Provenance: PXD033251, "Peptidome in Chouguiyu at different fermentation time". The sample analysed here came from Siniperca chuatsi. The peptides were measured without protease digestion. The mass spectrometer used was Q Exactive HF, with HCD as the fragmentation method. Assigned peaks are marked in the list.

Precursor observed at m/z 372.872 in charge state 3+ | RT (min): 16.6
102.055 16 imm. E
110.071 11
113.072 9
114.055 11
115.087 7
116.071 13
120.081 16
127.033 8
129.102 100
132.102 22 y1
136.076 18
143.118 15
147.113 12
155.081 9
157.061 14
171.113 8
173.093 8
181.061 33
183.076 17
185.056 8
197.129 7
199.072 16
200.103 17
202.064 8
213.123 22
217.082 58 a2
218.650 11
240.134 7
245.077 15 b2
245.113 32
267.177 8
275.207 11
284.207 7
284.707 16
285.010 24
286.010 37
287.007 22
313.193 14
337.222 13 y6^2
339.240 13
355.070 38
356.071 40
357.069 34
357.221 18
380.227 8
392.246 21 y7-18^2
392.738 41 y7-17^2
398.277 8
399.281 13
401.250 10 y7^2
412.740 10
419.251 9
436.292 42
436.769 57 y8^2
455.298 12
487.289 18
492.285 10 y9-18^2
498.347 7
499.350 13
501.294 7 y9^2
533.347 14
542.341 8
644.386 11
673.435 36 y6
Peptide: DEAQSKRGIL [secure]
Mods: none
Formula: C46H81N15O17
Calculated mass: 1115.5935 Da
Share of listed intensity explained: 26%
Backbone bonds with an ion: 5 of 9
Observed mass: 1115.594 Da